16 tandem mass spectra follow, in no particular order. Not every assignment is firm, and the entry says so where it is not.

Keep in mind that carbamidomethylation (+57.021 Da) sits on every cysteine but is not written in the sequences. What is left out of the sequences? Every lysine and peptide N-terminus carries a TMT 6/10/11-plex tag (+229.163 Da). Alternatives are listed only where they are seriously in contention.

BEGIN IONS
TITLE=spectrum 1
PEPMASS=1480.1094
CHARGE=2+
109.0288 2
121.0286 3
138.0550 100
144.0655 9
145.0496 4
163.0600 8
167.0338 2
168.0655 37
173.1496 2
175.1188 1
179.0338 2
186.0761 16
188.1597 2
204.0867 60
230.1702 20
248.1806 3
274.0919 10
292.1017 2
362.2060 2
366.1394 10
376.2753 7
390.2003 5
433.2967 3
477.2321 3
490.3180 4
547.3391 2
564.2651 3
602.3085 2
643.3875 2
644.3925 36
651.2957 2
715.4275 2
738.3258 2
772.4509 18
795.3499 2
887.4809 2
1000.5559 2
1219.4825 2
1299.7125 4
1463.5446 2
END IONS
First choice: CSSSSGGGS[+79.9663]S[+79.9663]GDEDGLELDGAPGGGK at M+1
Confidence: 0.95
What each peak is: 644.3925 y5, 230.1702 whole tag, 772.4509 y7, 376.2753 y1, 390.2003 b1, 1299.7125 y12, 490.3180 y3, 433.2967 y2, 477.2321 b2, 564.2651 b3, 362.2060 a1, 547.3391 y4, 887.4809 y8, 715.4275 y6, 651.2957 b4, 1000.5559 y9, 738.3258 b5, 795.3499 b6

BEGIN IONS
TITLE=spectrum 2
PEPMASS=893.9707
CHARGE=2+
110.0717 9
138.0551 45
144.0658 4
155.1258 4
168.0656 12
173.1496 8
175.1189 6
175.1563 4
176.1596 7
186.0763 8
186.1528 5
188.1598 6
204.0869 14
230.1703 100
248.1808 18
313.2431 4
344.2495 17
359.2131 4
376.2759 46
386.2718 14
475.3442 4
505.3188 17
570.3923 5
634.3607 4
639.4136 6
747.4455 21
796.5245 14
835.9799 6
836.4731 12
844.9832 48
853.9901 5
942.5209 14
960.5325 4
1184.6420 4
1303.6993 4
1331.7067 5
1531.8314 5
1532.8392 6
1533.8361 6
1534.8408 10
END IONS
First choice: RLAS[+79.9663]TSDIEEK
Confidence: 0.45
Could also be: RLASTS[+79.9663]DIEEK (confidence 0.40); RLAST[+79.9663]SDIEEK (confidence 0.10)
Localization is not certain.
What each peak is, assuming the first: 230.1703 whole tag, 844.9832 precursor-H3PO4++, 376.2759 y1, 747.4455 y4, 505.3188 y2, 386.2718 b1, 942.5209 b7-H3PO4, 639.4136 b4-H3PO4, 570.3923 b3, 1303.6993 y10-H3PO4, 1184.6420 b9-H3PO4, 634.3607 y3

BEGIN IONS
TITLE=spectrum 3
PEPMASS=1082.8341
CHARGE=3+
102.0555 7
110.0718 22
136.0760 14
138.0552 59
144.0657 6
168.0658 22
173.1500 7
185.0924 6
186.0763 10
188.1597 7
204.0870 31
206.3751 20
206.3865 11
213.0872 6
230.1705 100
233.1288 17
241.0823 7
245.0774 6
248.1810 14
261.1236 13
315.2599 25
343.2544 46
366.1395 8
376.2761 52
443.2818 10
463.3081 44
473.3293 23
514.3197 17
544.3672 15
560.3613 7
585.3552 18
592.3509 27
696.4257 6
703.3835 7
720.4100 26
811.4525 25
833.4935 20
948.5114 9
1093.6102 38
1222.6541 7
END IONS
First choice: no confident match

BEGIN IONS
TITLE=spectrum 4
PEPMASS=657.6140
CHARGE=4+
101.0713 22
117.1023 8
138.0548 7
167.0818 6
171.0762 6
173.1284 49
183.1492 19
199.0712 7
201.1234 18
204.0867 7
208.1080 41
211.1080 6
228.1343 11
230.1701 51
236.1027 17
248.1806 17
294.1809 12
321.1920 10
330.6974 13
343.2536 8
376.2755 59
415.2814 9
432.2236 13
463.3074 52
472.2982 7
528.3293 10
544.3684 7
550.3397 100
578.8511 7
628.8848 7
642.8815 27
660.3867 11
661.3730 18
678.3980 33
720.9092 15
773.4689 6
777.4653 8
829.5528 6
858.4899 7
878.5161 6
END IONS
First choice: unassigned

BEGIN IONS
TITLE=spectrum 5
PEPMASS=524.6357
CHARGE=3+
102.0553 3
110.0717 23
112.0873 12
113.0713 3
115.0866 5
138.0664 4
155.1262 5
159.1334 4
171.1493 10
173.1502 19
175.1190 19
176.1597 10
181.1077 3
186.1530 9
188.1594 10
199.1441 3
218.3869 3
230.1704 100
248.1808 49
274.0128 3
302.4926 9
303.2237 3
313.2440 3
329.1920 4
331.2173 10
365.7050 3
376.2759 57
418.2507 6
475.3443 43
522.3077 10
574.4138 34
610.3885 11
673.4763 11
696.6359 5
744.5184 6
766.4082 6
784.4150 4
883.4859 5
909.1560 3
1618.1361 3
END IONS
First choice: TSS[+79.9663]SRAVVVK
Confidence: 0.50
Could also be: TSSS[+79.9663]RAVVVK (confidence 0.45)
Localization is not certain.
What each peak is, assuming the first: 230.1704 whole tag, 376.2759 y1, 475.3443 y2, 574.4138 y3, 112.0873 imm R-NH3, 673.4763 y4, 331.2173 b1, 418.2507 b2, 744.5184 y5, 365.7050 b5-H3PO4++, 303.2237 a1

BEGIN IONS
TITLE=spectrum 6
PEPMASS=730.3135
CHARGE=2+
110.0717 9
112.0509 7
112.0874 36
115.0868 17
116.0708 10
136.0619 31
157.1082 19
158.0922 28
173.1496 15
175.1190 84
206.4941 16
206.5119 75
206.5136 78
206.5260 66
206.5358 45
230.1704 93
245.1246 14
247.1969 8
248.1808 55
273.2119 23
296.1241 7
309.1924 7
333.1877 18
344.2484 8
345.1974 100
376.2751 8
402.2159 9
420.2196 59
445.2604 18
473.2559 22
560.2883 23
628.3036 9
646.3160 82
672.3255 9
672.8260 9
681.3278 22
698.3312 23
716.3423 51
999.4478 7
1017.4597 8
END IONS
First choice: DGASSS[+79.9663]PESASR
Confidence: 0.85
Could also be: DGASS[+79.9663]SPESASR (confidence 0.15)
Localization is not certain.
What each peak is, assuming the first: 345.1974 b1, 230.1704 whole tag, 175.1190 y1, 646.3160 y6, 420.2196 y4, 716.3423 b6-H3PO4, 112.0874 imm R-NH3, 158.0922 y1-NH3, 560.2883 b4, 681.3278 precursor-H3PO4++, 473.2559 b3, 157.1082 y1-H2O, 445.2604 a3, 333.1877 y3, 245.1246 y2-NH3, 628.3036 y6-H2O, 402.2159 b2, 1017.4597 y11-H3PO4

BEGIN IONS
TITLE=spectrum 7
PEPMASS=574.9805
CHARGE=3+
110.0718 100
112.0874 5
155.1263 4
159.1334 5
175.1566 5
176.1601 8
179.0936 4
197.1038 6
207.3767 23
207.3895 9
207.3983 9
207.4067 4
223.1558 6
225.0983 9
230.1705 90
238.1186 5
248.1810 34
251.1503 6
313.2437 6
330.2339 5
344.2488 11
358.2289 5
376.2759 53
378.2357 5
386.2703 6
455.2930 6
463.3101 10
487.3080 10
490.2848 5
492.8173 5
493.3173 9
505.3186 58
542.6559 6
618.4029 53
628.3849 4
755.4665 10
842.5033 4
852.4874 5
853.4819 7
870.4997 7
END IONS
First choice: RS[+79.9663]LTNSHLEK
Confidence: 0.80
Could also be: RSLT[+79.9663]NSHLEK (confidence 0.10); RSLTNS[+79.9663]HLEK (confidence 0.05)
Localization is not certain.
What each peak is, assuming the first: 110.0718 imm H, 230.1705 whole tag, 505.3186 y2, 618.4029 y3, 376.2759 y1, 487.3080 y2-H2O, 755.4665 y4, 225.0983 internal SH, 870.4997 b6-H3PO4, 223.1558 internal HL-CO, 386.2703 b1, 455.2930 b2-H3PO4, 197.1038 internal SH-CO, 251.1503 internal HL, 378.2357 y4++, 112.0874 imm R-NH3, 842.5033 y5

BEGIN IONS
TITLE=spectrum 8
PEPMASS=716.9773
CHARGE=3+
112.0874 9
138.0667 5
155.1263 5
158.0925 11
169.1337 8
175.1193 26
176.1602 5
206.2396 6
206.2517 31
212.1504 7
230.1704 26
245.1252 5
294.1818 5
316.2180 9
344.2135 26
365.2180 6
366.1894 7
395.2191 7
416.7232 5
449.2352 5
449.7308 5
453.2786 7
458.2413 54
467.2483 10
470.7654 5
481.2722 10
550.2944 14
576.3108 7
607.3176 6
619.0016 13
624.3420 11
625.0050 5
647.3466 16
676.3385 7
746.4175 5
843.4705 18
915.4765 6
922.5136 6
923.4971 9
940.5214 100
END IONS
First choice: NHS[+79.9663]GS[+79.9663]RT[+79.9663]PPVALNSSR
Confidence: 0.99
What each peak is: 940.5214 y9, 175.1193 y1, 344.2135 b1, 230.1704 whole tag, 843.4705 y8, 647.3466 y6, 550.2944 b3-H3PO4, 158.0925 y1-NH3, 481.2722 b2, 923.4971 y9-NH3, 316.2180 a1, 112.0874 imm R-NH3, 453.2786 a2, 576.3108 y5, 607.3176 b4-H3PO4, 922.5136 y9-H2O, 365.2180 internal PPVA, 746.4175 y7, 294.1818 internal PPV, 245.1252 y2-NH3, 470.7654 y9++

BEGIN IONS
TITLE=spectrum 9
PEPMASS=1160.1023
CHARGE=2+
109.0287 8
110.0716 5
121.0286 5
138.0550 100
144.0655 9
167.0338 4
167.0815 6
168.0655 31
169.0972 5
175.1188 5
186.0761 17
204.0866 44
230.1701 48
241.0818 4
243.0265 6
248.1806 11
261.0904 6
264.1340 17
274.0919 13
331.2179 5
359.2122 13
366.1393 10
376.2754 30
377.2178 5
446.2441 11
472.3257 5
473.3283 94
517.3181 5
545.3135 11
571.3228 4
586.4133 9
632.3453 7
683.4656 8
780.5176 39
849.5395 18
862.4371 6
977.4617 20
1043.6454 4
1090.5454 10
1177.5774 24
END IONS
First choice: ESVSTEDLSPPS[+79.9663]PPLPK at M+1
Confidence: 0.99
What each peak is: 473.3283 y2, 230.1701 whole tag, 780.5176 y5, 376.2754 y1, 1177.5774 b9, 977.4617 b7, 849.5395 y6-H3PO4, 359.2122 b1, 545.3135 b3, 446.2441 b2, 1090.5454 b8, 586.4133 y3, 683.4656 y4, 632.3453 b4, 862.4371 b6, 517.3181 a3, 331.2179 a1, 1043.6454 y8-H3PO4

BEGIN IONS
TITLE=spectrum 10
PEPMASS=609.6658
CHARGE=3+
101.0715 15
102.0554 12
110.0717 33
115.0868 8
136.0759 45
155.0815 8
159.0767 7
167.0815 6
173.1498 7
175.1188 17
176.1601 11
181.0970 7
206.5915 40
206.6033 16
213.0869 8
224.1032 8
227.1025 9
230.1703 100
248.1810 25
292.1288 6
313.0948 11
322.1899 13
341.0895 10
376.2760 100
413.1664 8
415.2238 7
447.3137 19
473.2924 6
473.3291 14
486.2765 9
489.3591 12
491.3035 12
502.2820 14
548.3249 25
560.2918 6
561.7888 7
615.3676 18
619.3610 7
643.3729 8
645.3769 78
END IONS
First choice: RSST[+79.9663]LSQLPGDK
Confidence: 0.45
Could also be: RSS[+79.9663]TLSQLPGDK (confidence 0.30); RS[+79.9663]STLSQLPGDK (confidence 0.15); RSSTLS[+79.9663]QLPGDK (confidence 0.05)
Localization is not certain.
What each peak is, assuming the first: 376.2760 y1, 230.1703 whole tag, 645.3769 y4, 548.3249 y3, 101.0715 imm Q, 322.1899 b4-H3PO4++, 491.3035 y2, 486.2765 b7-H3PO4++, 643.3729 b4-H3PO4, 473.2924 y2-H2O

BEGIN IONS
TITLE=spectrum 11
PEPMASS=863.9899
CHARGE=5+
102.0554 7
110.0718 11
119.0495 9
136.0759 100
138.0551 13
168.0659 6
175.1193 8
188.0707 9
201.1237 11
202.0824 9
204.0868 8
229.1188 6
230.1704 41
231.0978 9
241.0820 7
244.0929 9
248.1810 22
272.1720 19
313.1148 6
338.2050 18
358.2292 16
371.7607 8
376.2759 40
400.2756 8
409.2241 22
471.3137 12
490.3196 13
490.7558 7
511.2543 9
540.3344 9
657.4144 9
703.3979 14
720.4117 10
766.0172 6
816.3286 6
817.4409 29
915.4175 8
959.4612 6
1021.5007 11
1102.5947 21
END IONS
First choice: none found

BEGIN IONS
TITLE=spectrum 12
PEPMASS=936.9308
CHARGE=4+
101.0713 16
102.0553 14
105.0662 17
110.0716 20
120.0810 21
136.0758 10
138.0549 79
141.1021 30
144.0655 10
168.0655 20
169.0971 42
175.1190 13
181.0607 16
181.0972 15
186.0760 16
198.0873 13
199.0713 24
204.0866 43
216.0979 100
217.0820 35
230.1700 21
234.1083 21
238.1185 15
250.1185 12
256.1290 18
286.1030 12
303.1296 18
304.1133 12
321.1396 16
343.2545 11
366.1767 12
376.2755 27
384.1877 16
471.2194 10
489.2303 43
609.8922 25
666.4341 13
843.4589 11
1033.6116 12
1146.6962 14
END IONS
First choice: unassigned

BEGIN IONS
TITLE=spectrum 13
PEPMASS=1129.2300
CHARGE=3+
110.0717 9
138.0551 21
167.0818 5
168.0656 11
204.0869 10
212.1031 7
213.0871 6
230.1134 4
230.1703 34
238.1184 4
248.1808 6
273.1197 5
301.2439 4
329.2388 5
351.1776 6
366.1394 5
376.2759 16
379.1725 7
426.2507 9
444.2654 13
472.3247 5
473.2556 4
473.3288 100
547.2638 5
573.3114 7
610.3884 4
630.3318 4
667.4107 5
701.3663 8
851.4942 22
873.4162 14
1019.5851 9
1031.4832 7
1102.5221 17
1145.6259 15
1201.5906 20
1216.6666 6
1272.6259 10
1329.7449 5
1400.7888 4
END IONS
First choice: not identified

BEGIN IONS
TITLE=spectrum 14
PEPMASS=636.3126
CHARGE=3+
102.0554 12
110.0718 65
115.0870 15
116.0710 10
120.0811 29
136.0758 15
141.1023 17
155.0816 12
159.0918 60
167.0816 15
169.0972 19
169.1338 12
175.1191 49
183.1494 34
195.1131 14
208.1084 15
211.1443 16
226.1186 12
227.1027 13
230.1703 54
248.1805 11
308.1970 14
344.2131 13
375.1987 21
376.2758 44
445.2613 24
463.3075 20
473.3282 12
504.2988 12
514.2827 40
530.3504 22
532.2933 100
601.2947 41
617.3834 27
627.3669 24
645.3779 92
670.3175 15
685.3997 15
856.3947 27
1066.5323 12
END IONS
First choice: NTSLPPLWS[+79.9663]PEAER at M+1
Confidence: 0.99
What each peak is: 532.2933 b3, 645.3779 b4, 159.0918 imm W, 230.1703 whole tag, 175.1191 y1, 601.2947 y5, 514.2827 b3-H2O, 183.1494 internal LP-CO, 617.3834 a4, 856.3947 y7-H3PO4, 627.3669 b4-H2O, 445.2613 b2, 375.1987 y3, 211.1443 internal LP, 670.3175 y6-H3PO4, 308.1970 internal LPP, 195.1131 internal PP, 227.1027 internal PE, 344.2131 b1, 102.0554 imm E, 504.2988 a3, 1066.5323 y9-H3PO4

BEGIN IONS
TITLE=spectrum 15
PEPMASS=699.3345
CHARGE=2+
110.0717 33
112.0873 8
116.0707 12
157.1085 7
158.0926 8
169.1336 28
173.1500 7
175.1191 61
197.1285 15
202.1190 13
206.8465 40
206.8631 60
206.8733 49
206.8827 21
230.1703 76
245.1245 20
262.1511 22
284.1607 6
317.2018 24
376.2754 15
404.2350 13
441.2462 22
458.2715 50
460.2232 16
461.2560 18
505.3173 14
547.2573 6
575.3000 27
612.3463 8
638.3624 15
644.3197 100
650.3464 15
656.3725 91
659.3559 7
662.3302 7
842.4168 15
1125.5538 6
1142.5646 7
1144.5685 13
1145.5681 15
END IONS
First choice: SSGNS[+79.9663]PTPVSR
Confidence: 0.80
Could also be: SSGNSPT[+79.9663]PVSR (confidence 0.15)
Localization is not certain.
What each peak is, assuming the first: 644.3197 b5-H3PO4, 656.3725 y6, 230.1703 whole tag, 175.1191 y1, 458.2715 y4, 169.1336 internal PV-CO, 575.3000 b4, 317.2018 b1, 441.2462 y4-NH3, 262.1511 y2, 245.1245 y2-NH3, 461.2560 b3, 197.1285 internal PV, 650.3464 precursor-H3PO4++, 638.3624 y6-H2O, 842.4168 b7-H3PO4, 404.2350 b2, 112.0873 imm R-NH3, 158.0926 y1-NH3, 157.1085 y1-H2O, 284.1607 internal PVS

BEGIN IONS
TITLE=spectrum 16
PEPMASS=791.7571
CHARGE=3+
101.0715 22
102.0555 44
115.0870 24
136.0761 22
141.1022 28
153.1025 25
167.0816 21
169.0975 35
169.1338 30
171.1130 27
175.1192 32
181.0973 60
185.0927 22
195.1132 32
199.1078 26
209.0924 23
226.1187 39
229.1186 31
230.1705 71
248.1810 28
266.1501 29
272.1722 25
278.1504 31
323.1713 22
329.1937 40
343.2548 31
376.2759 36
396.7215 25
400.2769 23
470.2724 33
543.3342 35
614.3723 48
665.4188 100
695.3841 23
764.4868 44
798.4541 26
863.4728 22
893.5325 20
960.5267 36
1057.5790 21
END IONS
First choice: IGPPAVEAAVT[+79.9663]PPAPPQPTPR at M+1
Confidence: 0.99
What each peak is: 665.4188 b5, 230.1705 whole tag, 764.4868 b6, 102.0555 imm E, 960.5267 y9, 470.2724 y4, 175.1192 y1, 343.2548 b1, 266.1501 internal PPA, 272.1722 y2, 396.7215 y7++, 400.2769 b2, 695.3841 y6, 101.0715 imm Q, 863.4728 y8, 323.1713 internal PPQ, 1057.5790 y10, 893.5325 b7

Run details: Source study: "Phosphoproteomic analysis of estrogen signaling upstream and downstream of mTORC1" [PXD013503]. The material is from Homo sapiens. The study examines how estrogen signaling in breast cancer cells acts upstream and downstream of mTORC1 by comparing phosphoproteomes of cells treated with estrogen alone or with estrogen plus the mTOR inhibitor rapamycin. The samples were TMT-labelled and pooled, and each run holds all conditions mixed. Instrument: Q Exactive.